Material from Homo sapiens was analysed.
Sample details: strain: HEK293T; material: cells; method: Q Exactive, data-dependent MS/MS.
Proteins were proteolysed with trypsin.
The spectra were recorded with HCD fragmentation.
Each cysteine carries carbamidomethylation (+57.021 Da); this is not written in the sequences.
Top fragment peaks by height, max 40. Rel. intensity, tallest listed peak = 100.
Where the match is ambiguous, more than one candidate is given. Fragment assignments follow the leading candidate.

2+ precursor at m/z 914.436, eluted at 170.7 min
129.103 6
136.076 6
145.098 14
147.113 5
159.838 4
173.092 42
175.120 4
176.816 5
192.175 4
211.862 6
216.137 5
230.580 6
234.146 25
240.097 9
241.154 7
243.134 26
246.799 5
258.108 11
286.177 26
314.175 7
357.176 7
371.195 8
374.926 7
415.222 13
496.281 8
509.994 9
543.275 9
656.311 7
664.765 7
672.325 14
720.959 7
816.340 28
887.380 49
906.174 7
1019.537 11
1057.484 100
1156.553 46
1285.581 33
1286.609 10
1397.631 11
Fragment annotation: y1 = 147.113, y2 = 234.146, y4 = 496.281, y5 = 656.311, y6 = 816.340, y7 = 887.380, y9 = 1057.484, y10 = 1156.553, b2 = 173.092, b3 = 286.177, b4 = 415.222, b5 = 543.275, b6 = 672.325, y1-H2O = 129.103, y2-H2O = 216.137, a2 = 145.098, internal EQ-H2O = 240.097, internal LE = 243.134, internal EQ = 258.108, internal QEV = 357.176, internal LEQ = 371.195, immonium Y = 136.076
Best candidate: TALEQEVGLACCYVSK
ID confidence: almost certain
Runners-up: none close
Modifications: only the fixed ones
Matched intensity: 75%
Bonds covered: 12 of 15
Protein's organism: Homo sapiens
Observed mass: 1826.857 Da